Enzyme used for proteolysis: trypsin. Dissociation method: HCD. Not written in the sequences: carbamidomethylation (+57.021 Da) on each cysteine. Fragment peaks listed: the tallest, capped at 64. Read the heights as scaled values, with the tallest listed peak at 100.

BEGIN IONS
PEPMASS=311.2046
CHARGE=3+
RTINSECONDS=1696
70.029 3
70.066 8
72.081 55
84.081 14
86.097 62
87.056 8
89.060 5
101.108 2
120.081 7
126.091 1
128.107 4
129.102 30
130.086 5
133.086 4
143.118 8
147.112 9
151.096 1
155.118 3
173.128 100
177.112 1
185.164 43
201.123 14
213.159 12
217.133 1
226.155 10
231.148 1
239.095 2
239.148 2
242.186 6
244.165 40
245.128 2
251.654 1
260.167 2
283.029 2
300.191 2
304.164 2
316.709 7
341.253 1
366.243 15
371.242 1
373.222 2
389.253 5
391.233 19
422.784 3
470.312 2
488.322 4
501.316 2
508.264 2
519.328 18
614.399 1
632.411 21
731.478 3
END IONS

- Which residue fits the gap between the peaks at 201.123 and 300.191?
  Taking the difference yields 99.068, in agreement with valine (V), residue mass 99.068.

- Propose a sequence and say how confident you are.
  SLVLKFPK
Certainty: firm, 99%

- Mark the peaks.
  - 70.066: immonium P
- 72.081: immonium V
- 84.081: immonium K-NH3
- 86.097: immonium L/I
- 101.108: immonium K
- 120.081: immonium F
- 129.102: y1-H2O
- 130.086: y1-NH3
- 147.112: y1
- 173.128: a2
- 185.164: int(LV-CO)
- 201.123: b2
- 213.159: int(LV)
- 217.133: int(FP-CO)
- 226.155: y2-H2O
- 242.186: int(LK)
- 244.165: y2
- 245.128: int(FP)
- 251.654: y4-NH3++
- 260.167: y4++
- 300.191: b3
- 316.709: y5++
- 341.253: int(VLK)
- 366.243: y6++
- 373.222: y3-H2O
- 389.253: int(LKF)
- 391.233: y3
- 422.784: y7++
- 488.322: int(VLKF)
- 501.316: y4-H2O
- 519.328: y4
- 632.411: y5
- 731.478: y6

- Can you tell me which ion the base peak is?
  The peak at m/z 173.128 belongs to a2, i.e. the first 2 residues (SL), charge 1+, minus CO.

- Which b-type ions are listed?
  b2 and b3.

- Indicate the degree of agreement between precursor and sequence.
  The mass error is +1.9 ppm, as the calculated m/z is 311.2040.

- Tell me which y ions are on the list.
  y1, y2, y3, y4, y5, y6 and y7.